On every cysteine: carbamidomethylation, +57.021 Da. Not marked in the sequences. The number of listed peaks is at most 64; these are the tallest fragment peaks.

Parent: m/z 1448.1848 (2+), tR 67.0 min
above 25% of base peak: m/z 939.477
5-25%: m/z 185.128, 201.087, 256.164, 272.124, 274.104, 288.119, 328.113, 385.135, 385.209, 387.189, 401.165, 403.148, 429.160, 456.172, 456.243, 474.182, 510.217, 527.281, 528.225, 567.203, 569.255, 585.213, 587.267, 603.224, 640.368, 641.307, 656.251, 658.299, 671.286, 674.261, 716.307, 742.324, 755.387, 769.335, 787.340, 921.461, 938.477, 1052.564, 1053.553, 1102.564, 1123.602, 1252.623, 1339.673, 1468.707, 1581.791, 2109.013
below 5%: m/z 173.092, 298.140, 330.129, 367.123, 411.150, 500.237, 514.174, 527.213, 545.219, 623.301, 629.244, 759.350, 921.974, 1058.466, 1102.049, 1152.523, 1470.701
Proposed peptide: AEAESDALPDDTVIESEALPSDIAAEAR(+10)
Assignment confidence: 99%
Elemental formula: C114[13C]6H193N27[15N]4O51 | Monoisotopic mass: 2894.3544 Da | Precursor mass error: +0.2 ppm | Protein's organism: Homo sapiens | Observed mass: 2894.355 Da | Order not shown by the fragments: A1-E2, S5-D6, P9-V13, P20-S21
Fragment matches:
185.128  y1
256.164  y2
385.209  y3
456.243  y4
527.281  y5
640.368  y6
755.387  y7
939.477  y9
1052.564  y10
1123.602  y11
1252.623  y12
1339.673  y13
1468.707  y14
1581.791  y15
2109.013  y20
201.087  b2
272.124  b3
401.165  b4
603.224  b6
674.261  b7
787.340  b8
921.461  y9-H2O
1102.564  y21-H2O 2+
585.213  b6-H2O
656.251  b7-H2O
769.335  b8-H2O
173.092  a2
759.350  a8
274.104  int(SDA)
288.119  int(AES)
328.113  int(PDD)
330.129  int(EAE)
387.189  int(SDAL)
403.148  int(AESD)
429.160  int(PDDT)

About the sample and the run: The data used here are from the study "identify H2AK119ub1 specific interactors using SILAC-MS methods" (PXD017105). Species: Homo sapiens. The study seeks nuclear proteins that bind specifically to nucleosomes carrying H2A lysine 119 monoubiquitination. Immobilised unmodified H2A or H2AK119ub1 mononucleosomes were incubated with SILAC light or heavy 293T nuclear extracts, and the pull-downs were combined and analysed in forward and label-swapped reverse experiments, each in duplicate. The sample: strain: HEK293T; material: nuclear extract pull-down; extract: mononucleosome pull-down, in-gel digest; bait: H2AK119ub1 mononucleosome and unmodified H2A mononucleosome mixed. The peptides come from proteins digested with trypsin. Acquired on Q Exactive with HCD.